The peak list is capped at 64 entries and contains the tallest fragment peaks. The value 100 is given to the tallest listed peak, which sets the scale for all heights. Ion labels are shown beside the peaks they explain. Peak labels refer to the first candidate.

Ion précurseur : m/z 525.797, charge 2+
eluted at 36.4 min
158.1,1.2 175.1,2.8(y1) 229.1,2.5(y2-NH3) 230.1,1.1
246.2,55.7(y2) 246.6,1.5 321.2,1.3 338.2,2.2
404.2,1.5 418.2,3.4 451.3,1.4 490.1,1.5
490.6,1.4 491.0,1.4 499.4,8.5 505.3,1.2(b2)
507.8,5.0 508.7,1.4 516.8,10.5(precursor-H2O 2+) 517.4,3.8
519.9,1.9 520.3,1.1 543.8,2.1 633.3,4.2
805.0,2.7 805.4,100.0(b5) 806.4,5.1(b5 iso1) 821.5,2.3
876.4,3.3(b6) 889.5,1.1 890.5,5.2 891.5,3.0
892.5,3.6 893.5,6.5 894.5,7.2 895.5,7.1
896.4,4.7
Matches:
1. [TMTpro]-LSQGDAR | 98%
Modifications: a TMTpro tag on the N-terminus | Formula: C37[13C]7H76N12[15N]2O15 | Matched intensity: 67% | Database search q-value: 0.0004 | Protein: Release factor glutamine methyltransferase (prmC, A0A291QG45) | Species: Streptomyces formicae | Observed mass: 1049.579 Da

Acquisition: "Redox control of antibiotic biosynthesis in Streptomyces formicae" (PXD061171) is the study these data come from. Species: Streptomyces formicae. Experimental condition: material: whole-cell biomass; medium: SFM agar; time: 5 days growth. Peptides were generated by digestion with trypsin. Acquisition: CID on Orbitrap Eclipse. Fragments were measured at unit resolution, so match them within 0.5 m/z.